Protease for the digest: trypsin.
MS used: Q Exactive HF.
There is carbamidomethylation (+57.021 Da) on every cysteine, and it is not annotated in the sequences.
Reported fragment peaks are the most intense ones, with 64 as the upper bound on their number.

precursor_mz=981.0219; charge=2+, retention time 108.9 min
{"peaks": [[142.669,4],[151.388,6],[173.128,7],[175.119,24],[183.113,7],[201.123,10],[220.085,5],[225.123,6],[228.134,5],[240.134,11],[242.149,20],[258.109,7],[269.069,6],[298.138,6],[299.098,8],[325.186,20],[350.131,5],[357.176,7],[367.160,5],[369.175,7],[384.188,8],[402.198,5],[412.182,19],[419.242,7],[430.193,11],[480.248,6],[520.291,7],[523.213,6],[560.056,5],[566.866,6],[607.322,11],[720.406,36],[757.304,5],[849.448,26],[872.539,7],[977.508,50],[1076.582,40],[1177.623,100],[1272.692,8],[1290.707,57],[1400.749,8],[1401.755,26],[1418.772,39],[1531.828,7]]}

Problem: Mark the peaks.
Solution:
175.119 y1
419.242 y3
520.291 y4
607.322 y5
720.406 y6
849.448 y7
977.508 y8
1076.582 y9
1177.623 y10
1290.707 y11
1418.772 y12
430.193 b5
1272.692 y11-H2O
1400.749 y12-H2O
412.182 b5-H2O
402.198 a5
173.128 int. SL-CO
183.113 int. SL-H2O
201.123 int. SL
228.134 int. VQ
242.149 int. LQ
258.109 int. QE
357.176 int. VQE

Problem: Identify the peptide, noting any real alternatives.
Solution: IGDGSLQLTVQEISTMIR (0.99)

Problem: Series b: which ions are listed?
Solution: b5.